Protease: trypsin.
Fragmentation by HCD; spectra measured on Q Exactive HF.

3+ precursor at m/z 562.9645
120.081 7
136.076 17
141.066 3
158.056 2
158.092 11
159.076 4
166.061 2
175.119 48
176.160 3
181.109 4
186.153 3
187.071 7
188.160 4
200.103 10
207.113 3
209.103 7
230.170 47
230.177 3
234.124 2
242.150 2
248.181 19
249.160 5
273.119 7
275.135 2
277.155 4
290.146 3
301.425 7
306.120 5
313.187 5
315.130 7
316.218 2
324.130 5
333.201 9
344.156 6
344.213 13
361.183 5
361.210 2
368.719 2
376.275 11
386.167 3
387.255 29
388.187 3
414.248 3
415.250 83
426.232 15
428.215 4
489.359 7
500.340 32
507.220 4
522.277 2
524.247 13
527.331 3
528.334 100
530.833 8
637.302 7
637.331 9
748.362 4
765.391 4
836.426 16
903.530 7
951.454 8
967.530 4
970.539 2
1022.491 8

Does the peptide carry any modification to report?
Yes, report a TMT 6/10/11-plex tag on the N-terminus.

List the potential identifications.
{"(+229.16)-GGALHADAQLYADR": "firm, 99%"}

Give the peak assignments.
528.334 → b4
415.250 → b3
175.119 → y1
230.170 → cleaved tag
500.340 → a4
387.255 → a3
136.076 → immonium Y
836.426 → y7
426.232 → b7++
524.247 → y4
344.213 → b2
158.092 → y1-NH3
200.103 → internal AQ
637.331 → y5
333.201 → b5++
1022.491 → y9
951.454 → y8
209.103 → internal HA
315.130 → internal DAQ
273.119 → y2-NH3
187.071 → internal AD
344.156 → y3-NH3
313.187 → internal AQL
361.183 → y3
324.130 → internal HAD
249.160 → internal LY-CO
748.362 → y6-NH3
507.220 → y4-NH3
159.076 → internal AD-CO
765.391 → y6
277.155 → internal LY
428.215 → internal DAQL
181.109 → internal HA-CO
386.167 → internal ADAQ
290.146 → y2
368.719 → b6++
242.150 → internal QL
316.218 → a2

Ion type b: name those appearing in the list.
b2, b3, b4, b5, b6 and b7.

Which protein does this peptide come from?
Calcium-dependent secretion activator 2 (Cadps2, Q8BYR5), residues 612 to 625.